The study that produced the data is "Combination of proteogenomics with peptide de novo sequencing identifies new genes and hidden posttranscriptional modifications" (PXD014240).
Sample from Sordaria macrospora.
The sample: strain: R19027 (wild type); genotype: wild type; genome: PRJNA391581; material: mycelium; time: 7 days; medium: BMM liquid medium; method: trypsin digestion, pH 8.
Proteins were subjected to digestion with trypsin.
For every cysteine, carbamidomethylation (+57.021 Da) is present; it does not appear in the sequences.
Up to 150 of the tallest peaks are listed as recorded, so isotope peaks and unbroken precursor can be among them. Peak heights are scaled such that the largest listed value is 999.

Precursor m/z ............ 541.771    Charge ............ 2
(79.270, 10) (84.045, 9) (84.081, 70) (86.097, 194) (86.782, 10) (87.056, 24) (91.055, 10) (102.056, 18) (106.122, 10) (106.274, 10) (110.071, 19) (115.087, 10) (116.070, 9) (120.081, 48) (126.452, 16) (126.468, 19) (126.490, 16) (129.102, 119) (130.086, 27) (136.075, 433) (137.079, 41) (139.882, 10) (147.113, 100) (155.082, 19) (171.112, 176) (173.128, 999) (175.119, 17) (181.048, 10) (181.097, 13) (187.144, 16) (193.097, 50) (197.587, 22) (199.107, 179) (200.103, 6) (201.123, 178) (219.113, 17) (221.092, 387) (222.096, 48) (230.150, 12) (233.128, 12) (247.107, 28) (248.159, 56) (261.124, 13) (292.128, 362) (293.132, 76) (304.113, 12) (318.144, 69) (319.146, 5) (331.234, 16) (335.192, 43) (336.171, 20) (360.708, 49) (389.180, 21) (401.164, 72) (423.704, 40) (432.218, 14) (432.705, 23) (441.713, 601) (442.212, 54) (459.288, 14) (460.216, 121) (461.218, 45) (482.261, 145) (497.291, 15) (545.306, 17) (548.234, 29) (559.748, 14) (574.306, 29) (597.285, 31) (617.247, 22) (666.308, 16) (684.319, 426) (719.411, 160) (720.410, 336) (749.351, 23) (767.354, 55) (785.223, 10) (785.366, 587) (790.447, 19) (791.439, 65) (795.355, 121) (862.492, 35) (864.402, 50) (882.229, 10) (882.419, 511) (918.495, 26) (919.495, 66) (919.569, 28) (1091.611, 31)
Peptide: SLPTSDFSTK
Confidence: confident
Modified residues: none | Formula: C47H75N11O18 | Monoisotopic mass: 1081.5292 Da | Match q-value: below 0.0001 | Protein's organism: Sordaria macrospora | Observed mass: 1081.527 Da | Order not fixed by the main ion series: S1-L2
Marked peaks: 147.11 = y1 | 248.16 = y2 | 335.19 = y3 | 482.26 = y4 | 597.29 = y5 | 684.32 = y6 | 785.37 = y7 | 882.42 = y8 | 441.71 = y8++ | 201.12 = b2 | 129.10 = y1-H2O | 130.09 = y1-NH3 | 230.15 = y2-H2O | 666.31 = y6-H2O | 767.35 = y7-H2O | 864.40 = y8-H2O | 432.71 = y8-H2O++ | 173.13 = a2 | 171.11 = internal PT-CO | 181.10 = internal PT-H2O | 199.11 = internal PT | 304.11 = internal TSD | 401.16 = internal PTSD | 548.23 = internal PTSDF | 84.08 = Imm-K-NH3 | 86.10 = Imm-L/I | 120.08 = Imm-F | 442.21 = y8++ isotope